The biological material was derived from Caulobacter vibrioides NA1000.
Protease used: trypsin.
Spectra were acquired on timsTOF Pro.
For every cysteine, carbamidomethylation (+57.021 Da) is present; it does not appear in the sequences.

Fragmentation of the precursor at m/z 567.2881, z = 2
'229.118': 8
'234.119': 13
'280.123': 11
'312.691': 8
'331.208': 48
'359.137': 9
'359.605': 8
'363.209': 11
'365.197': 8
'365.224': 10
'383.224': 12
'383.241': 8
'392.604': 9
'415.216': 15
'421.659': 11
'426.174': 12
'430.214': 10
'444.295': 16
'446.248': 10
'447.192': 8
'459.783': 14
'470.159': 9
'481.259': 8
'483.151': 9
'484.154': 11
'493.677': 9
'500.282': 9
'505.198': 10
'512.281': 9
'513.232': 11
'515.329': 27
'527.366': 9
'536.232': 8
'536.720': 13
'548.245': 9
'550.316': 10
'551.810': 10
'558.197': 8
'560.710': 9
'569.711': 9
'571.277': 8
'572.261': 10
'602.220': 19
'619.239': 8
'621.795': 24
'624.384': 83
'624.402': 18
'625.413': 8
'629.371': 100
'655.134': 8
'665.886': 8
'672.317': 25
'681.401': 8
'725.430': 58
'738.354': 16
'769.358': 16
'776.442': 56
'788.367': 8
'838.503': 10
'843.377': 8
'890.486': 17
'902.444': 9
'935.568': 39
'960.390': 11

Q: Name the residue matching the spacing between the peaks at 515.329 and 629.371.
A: They sit 114.042 apart, and that matches asparagine (N) (residue mass 114.043).

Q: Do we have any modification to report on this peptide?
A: Negative.

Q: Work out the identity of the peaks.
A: 331.208 [y3], 444.295 [y4], 481.259 [y9 2+], 505.198 [b5], 515.329 [y5], 602.220 [b6-NH3], 619.239 [b6], 629.371 [y6], 776.442 [y7], 890.486 [y8], 902.444 [b9]

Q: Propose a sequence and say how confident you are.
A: DGANFNAIVGR [almost certain, 99%]

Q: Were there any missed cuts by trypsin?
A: No site was missed.

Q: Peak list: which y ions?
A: y3, y4, y5, y6, y7, y8 and y9.

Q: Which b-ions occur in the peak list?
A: b5, b6 and b9.